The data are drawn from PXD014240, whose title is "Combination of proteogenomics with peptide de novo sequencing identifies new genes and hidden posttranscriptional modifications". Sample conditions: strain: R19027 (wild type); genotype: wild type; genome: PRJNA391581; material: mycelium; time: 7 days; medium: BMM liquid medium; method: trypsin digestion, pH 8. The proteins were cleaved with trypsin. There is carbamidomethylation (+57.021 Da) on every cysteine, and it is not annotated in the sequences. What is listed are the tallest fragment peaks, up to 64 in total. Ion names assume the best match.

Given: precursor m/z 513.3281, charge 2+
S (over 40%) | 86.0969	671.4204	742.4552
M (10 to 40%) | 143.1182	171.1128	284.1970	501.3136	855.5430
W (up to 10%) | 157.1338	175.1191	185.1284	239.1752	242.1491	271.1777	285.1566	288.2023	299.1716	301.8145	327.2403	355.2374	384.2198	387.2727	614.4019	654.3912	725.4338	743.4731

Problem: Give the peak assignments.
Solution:
- y1, 175.1191
- y2, 288.2023
- y3, 387.2727
- y4, 501.3136
- y5, 614.4019
- y6, 671.4204
- y7, 742.4552
- y8, 855.5430
- b2, 171.1128
- b3, 284.1970
- b4, 355.2374
- y2-17, 271.1777
- y6-17, 654.3912
- y7-17, 725.4338
- a2, 143.1182
- a4, 327.2403
- internal IA-28, 157.1338
- internal IA, 185.1284
- internal IAG, 242.1491
- internal GLN, 285.1566
- L/I immonium, 86.0969

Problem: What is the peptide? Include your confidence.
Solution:
1) GLIAGLNVLR | near certain, 99%

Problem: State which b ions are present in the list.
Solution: b2, b3 and b4.